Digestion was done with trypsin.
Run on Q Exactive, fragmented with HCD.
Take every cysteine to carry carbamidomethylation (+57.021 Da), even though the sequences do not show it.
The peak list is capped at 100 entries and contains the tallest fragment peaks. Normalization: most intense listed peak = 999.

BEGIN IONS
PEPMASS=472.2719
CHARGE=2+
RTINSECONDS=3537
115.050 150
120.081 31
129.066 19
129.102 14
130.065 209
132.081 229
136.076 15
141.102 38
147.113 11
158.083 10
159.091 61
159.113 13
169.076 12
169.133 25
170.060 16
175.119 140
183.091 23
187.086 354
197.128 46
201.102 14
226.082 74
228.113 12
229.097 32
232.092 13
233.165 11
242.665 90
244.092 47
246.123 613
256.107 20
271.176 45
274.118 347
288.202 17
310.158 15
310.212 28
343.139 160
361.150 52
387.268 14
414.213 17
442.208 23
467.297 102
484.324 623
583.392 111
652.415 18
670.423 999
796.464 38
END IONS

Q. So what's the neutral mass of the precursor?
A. Result 942.529 Da; calc: (m/z − 1.00728) × 2.

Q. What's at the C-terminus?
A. Arginine, R.

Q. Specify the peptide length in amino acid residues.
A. 8 residues long.

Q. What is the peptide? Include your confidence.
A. SWSVPVIR (confidence 0.99)

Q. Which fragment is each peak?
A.
159.091,imm. W
169.133,VP-CO internal
175.119,y1
197.128,VP internal
242.665,y4++
246.123,a2
256.107,b2-H2O
271.176,y2-NH3
274.118,b2
288.202,y2
310.212,PVI internal
343.139,b3-H2O
361.150,b3
387.268,y3
442.208,b4-H2O
467.297,y4-NH3
484.324,y4
583.392,y5
652.415,y6-H2O
670.423,y6

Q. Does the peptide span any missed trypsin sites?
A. No, none.

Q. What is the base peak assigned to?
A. Assignment for m/z 670.423: y6, i.e. the last 6 residues (SVPVIR), charge 1+.

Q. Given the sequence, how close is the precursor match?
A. Compared with the calculated m/z (472.2716), the error amounts to +0.6 ppm.